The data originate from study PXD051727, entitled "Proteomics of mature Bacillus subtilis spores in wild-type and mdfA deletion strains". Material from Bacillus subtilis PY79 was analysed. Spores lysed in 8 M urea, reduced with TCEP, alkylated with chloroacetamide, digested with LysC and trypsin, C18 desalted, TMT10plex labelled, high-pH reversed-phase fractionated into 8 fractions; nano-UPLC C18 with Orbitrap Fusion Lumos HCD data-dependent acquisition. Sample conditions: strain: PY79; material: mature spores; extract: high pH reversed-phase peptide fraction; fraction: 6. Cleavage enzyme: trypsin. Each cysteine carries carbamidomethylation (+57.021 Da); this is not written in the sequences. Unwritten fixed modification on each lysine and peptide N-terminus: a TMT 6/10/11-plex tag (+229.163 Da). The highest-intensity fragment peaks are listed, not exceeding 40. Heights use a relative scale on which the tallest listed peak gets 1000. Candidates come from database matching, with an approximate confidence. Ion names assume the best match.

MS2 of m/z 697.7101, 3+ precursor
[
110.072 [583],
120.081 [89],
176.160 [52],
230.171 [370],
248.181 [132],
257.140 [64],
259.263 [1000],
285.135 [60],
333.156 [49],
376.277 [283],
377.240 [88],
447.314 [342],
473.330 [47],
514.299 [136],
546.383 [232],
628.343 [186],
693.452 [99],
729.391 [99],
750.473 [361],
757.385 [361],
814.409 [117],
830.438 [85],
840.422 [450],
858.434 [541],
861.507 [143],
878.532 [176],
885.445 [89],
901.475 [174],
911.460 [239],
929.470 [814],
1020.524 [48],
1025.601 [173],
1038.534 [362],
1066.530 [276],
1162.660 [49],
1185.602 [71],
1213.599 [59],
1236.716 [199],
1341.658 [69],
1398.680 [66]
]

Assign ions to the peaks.
929.470: b6
110.072: imm. H
858.434: b5
840.422: b5-H2O
230.171: intact tag
1038.534: a7
750.473: y5
757.385: b4
447.314: y2
376.277: y1
1066.530: b7
911.460: b6-H2O
546.383: y3
628.343: b3
878.532: y6
901.475: a6
1025.601: y7
861.507: y6-NH3
514.299: b2
729.391: a4
693.452: y4
120.081: imm. F
377.240: b1
830.438: a5
1185.602: a8
1341.658: b9
1398.680: b10
257.140: int. HF-CO
285.135: int. HF
1213.599: b8
1162.660: y8
333.156: int. FQG

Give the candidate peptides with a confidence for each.
- FHNETAHFQGFVAK - high

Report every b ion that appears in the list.
b1, b2, b3, b4, b5, b6, b7, b8, b9 and b10.

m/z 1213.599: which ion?
m/z 1213.599 is identified as b8, representing the first 8 residues (FHNETAHF), charge 1+.

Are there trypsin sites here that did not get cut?
Zero missed sites.